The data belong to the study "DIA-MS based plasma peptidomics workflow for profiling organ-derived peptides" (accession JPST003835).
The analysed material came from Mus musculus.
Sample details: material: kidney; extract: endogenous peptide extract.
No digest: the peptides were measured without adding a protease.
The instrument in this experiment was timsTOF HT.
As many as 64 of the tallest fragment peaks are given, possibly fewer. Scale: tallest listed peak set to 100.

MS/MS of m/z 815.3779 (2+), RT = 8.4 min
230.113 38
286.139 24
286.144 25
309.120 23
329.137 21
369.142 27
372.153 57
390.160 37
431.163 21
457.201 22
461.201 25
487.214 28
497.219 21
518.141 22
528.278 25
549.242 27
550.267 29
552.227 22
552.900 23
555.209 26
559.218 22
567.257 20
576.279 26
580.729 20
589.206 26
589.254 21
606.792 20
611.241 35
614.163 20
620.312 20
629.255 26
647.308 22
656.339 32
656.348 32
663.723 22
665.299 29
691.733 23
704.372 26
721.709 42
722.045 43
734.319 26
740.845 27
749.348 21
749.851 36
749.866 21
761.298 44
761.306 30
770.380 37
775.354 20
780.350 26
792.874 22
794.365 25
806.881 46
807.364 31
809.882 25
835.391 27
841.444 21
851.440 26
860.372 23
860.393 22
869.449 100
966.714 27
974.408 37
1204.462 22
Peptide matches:
  EREIQNVGDQAQEN: 99%
Theoretical neutral mass: 1628.7390 Da
Mass error: +1.4 ppm
Share of listed intensity explained: 32%
Bonds covered: 8 of 13
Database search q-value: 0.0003
Taxon: Mus musculus
Observed mass: 1628.741 Da
Residues whose order the peaks leave open: E1-I4, G8-D9, Q12-E13
Annotated peaks:
230.113 38 none
286.139 24 none
286.144 25 none
309.120 23 none
329.137 21 none
369.142 27 none
372.153 57 y3-H2O
390.160 37 y3
431.163 21 none
457.201 22 int QAQE
461.201 25 y4
487.214 28 none
497.219 21 none
518.141 22 none
528.278 25 b4
549.242 27 none
550.267 29 none
552.227 22 none
552.900 23 none
555.209 26 none
559.218 22 none
567.257 20 none
576.279 26 b10-H2O++
580.729 20 none
589.206 26 none
589.254 21 y5
606.792 20 none
611.241 35 none
614.163 20 none
620.312 20 none
629.255 26 none
647.308 22 none
656.339 32 b5
656.348 32 none
663.723 22 none
665.299 29 none
691.733 23 none
704.372 26 none
721.709 42 none
722.045 43 none
734.319 26 none
740.845 27 b13-NH3++
749.348 21 b13++
749.851 36 b13++ isotope
749.866 21 none
761.298 44 none
761.306 30 y7
770.380 37 b6
775.354 20 none
780.350 26 none
792.874 22 none
794.365 25 none
806.881 46 none
807.364 31 none
809.882 25 none
835.391 27 none
841.444 21 none
851.440 26 b7-H2O
860.372 23 y8
860.393 22 none
869.449 100 b7
966.714 27 none
974.408 37 y9
1204.462 22 none